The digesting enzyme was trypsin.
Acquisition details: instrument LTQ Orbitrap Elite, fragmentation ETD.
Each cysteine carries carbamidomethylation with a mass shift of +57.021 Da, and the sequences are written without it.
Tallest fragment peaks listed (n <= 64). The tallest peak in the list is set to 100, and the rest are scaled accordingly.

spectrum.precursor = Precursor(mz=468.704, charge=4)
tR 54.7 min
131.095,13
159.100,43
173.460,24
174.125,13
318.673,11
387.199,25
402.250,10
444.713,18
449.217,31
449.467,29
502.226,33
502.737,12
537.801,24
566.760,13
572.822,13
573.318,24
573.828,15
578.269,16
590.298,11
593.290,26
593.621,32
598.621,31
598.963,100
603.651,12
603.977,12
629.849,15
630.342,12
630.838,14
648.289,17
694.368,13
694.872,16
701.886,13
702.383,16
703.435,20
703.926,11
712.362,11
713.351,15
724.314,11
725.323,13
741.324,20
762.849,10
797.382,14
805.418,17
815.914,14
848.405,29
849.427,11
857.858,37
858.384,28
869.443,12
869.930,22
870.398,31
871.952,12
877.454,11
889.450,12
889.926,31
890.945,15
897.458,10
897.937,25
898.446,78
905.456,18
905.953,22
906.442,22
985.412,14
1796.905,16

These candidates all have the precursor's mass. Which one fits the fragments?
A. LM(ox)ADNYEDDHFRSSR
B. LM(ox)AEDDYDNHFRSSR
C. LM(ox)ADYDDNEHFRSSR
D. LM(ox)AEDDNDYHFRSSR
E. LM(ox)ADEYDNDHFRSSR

Best fit: A
c and z ions with a match: 11 for A, 4 for B, 4 for C, 4 for D and 6 for E.

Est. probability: 99%
Identified fragments: z1 (159.100) | z5(2+) (318.673) | z6(2+) (387.199) | z7(2+) (444.713) | z8(2+) (502.226) | z9(2+) (566.760) | c5 (578.269) | z10(2+) (648.289) | c6 (741.324) | c14(2+) (857.858) | c8 (985.412)